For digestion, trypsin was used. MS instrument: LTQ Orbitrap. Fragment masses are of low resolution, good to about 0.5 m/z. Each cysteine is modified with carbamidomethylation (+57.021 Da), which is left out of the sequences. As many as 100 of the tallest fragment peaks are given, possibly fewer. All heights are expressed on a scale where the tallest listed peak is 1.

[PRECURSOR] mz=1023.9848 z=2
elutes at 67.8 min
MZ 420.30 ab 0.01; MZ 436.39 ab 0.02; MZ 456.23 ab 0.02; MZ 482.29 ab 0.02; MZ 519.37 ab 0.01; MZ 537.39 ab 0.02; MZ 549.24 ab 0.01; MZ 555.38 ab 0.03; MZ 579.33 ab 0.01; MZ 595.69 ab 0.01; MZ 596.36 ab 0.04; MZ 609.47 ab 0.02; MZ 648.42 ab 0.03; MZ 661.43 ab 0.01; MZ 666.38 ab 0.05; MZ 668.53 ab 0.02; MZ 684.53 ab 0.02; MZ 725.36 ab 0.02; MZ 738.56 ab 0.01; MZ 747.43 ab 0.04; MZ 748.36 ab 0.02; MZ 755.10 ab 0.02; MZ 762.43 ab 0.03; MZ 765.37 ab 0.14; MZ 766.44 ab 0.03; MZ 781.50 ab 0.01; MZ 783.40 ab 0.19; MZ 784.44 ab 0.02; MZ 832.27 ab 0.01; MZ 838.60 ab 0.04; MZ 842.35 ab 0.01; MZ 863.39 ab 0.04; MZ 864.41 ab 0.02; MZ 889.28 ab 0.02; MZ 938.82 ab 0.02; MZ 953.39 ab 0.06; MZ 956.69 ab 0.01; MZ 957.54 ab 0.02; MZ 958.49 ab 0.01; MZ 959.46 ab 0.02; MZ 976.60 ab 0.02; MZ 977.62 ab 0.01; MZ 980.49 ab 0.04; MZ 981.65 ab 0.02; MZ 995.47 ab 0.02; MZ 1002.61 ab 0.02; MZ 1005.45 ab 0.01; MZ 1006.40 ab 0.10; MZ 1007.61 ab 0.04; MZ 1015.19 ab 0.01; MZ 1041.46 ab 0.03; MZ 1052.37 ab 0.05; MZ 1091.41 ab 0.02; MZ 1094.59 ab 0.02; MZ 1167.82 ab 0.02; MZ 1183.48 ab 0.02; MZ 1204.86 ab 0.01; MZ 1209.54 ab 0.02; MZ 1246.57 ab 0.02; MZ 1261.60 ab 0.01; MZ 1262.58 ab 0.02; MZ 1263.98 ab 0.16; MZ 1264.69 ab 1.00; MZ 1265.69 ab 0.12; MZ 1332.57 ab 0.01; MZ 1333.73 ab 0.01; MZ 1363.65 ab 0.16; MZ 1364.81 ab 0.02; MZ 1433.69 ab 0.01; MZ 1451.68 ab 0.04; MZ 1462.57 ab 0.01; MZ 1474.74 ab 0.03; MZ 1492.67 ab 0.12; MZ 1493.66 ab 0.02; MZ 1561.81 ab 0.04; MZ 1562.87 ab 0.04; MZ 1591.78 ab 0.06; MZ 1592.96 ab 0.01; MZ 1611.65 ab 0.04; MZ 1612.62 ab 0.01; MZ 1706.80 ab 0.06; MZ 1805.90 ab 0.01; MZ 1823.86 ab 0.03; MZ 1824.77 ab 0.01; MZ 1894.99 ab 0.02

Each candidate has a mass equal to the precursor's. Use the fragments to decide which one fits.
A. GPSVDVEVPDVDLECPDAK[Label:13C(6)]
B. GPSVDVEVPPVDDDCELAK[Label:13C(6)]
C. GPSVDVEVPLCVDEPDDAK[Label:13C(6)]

Answer: A, GPSVDVEVPDVDLECPDAK[Label:13C(6)]. Number of matched b and y ions: 24 for A, 15 for B and 14 for C.

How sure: 99%
Interpreted peaks: 537.39 = b6-H2O, 555.38 = b6, 596.36 = y5, 666.38 = b7-H2O, 725.36 = y6, 765.37 = b8-H2O, 766.44 = b8-H2O isotope, 783.40 = b8, 784.44 = b8 isotope, 838.60 = y7, 863.39 = b9-NH3, 864.41 = b9-NH3 isotope, 953.39 = y8, 1052.37 = y9, 1094.59 = b11, 1264.69 = y11, 1265.69 = y11 isotope, 1363.65 = y12, 1364.81 = y12 isotope, 1451.68 = b14, 1474.74 = y13-H2O, 1492.67 = y13, 1493.66 = y13 isotope, 1591.78 = y14, 1592.96 = y14 isotope, 1611.65 = b15, 1612.62 = b15 isotope, 1706.80 = y15, 1823.86 = b17, 1824.77 = b17 isotope